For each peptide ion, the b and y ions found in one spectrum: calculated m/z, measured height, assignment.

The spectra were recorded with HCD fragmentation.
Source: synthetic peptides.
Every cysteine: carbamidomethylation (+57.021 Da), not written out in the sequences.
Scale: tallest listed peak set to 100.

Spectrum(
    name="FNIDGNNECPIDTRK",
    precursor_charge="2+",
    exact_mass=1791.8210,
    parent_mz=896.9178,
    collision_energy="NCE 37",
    ions={147.11: (1, "y1"), 262.12: (87, "b2"), 303.21: (5, "y2"), 375.20: (4, "b3"), 404.26: (100, "y3"), 445.23: (1, "y7++"), 490.23: (3, "b4"), 519.29: (15, "y4"), 632.37: (3, "y5"), 652.31: (2, "y11++"), 661.29: (1, "b6"), 709.82: (2, "y12++"), 729.43: (48, "y6"), 889.46: (29, "y7"), 904.38: (1, "b8"), 1018.50: (11, "y8"), 1132.54: (13, "y9"), 1246.58: (7, "y10"), 1303.61: (19, "y11"), 1418.63: (18, "y12"), 1531.72: (3, "y13")}
)

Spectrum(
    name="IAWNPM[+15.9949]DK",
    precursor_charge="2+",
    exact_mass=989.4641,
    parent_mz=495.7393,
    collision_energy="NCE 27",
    ions={147.11: (16, "y1"), 185.13: (42, "b2"), 262.14: (2, "y2"), 371.21: (6, "b3"), 403.68: (16, "y6++"), 409.18: (3, "y3"), 439.20: (2, "y7++"), 485.25: (4, "b4"), 506.23: (79, "y4"), 620.27: (39, "y5"), 806.35: (100, "y6"), 844.37: (12, "b7"), 877.39: (58, "y7")}
)

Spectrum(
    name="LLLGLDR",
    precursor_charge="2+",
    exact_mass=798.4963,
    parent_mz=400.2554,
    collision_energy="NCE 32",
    ions={175.12: (23, "y1"), 227.18: (21, "b2"), 287.17: (1, "y5++"), 290.15: (2, "y2"), 340.26: (1, "b3"), 397.28: (1, "b4"), 403.23: (4, "y3"), 460.25: (44, "y4"), 573.34: (100, "y5"), 686.42: (16, "y6")}
)

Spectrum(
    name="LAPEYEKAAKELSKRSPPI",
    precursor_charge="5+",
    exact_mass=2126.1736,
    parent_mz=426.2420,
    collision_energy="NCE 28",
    ions={132.10: (13, "y1"), 185.13: (79, "b2"), 229.15: (52, "y2"), 282.18: (2, "b3"), 326.21: (25, "y3"), 392.74: (8, "y7++"), 409.25: (6, "y11+++"), 413.24: (5, "y4"), 432.93: (25, "y12+++"), 475.62: (20, "y13+++"), 513.80: (24, "y9++"), 518.64: (8, "y14+++"), 520.29: (4, "b14+++"), 569.34: (11, "y5"), 572.32: (49, "b15+++"), 572.99: (100, "y15+++"), 577.85: (20, "y10++"), 613.37: (37, "y11++"), 616.01: (91, "y16+++"), 648.36: (63, "y17+++"), 648.89: (45, "y12++"), 697.44: (7, "y6"), 712.93: (20, "y13++"), 777.45: (15, "y14++"), 784.47: (13, "y7"), 857.98: (3, "b15++"), 858.99: (11, "y15++"), 897.55: (6, "y8"), 923.51: (3, "y16++"), 1026.59: (4, "y9")}
)

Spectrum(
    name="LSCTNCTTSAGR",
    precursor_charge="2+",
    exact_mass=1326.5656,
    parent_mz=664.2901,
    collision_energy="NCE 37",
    ions={175.12: (21, "y1"), 201.12: (21, "b2"), 232.14: (29, "y2"), 303.18: (26, "y3"), 390.21: (47, "y4"), 491.26: (63, "y5"), 592.30: (69, "y6"), 752.34: (75, "y7"), 866.38: (100, "y8"), 967.43: (83, "y9"), 1127.46: (34, "y10"), 1214.49: (23, "y11")}
)

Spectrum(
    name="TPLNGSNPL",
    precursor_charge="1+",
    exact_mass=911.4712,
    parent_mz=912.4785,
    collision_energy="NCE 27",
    ions={199.11: (3, "b2"), 229.15: (19, "y2"), 312.19: (4, "b3"), 343.20: (9, "y3"), 426.23: (21, "b4"), 483.26: (11, "b5"), 487.25: (2, "y5"), 570.29: (21, "b6"), 601.29: (15, "y6"), 684.33: (100, "b7"), 714.38: (7, "y7"), 781.38: (6, "b8"), 811.43: (10, "y8")}
)